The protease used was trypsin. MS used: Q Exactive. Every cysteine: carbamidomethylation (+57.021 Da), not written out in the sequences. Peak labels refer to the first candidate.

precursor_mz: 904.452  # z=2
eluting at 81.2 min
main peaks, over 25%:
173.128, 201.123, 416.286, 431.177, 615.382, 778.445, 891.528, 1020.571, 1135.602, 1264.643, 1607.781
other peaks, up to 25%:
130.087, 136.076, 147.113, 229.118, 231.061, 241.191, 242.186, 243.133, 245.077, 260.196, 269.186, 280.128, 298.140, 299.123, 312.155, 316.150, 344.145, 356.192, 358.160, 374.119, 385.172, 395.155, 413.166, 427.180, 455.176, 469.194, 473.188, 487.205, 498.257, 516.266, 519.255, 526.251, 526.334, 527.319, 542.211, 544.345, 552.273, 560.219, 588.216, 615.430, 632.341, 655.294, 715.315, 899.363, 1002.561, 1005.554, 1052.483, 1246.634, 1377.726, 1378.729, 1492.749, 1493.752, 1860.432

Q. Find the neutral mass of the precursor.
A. Result 1806.889 Da; calc: (m/z − 1.00728) × 2.

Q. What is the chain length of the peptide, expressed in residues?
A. 15 residues long.

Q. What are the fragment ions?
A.
ion	m/z
y1 +K	147.113
y2 +L	260.196
y3 +K(fo)	416.286
y4 +Q	544.345
y5 +A	615.382
y6 +Y	778.445
y7 +L	891.528
y8 +E	1020.571
y9 +D	1135.602
y10 +E	1264.643
y11 +L	1377.726
y12 +D	1492.749
y13 +D	1607.781
b2 +SI	201.123
b3 +D	316.150
b4 +D	431.177
y1-17	130.087
y2-18	242.186
y4-18	526.334
y4-17	527.319
y8-18	1002.561
y10-18	1246.634
b3-18	298.140
b4-18	413.166
b5-18	526.251
b6-18	655.294
b8-18	899.363
a2	173.128
internal ID	229.118
internal DD	231.061
internal LE	243.133
internal ED	245.077
internal IDD	344.145
internal AQK(fo)	356.192
internal DLE	358.160
internal EDE	374.119
internal DDLE	473.188
internal LEDE	487.205
internal YAQK(fo)	519.255
Y immonium	136.076
y11 iso1	1378.729

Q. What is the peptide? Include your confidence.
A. SIDDLEDELYAQK(fo)LK
Confidence: 0.90

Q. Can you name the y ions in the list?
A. y1, y2, y3, y4, y5, y6, y7, y8, y9, y10, y11, y12 and y13.

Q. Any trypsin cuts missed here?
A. No, none.

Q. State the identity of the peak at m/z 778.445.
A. m/z 778.445 is identified as y6, representing the last 6 residues (YAQKLK), charge 1+.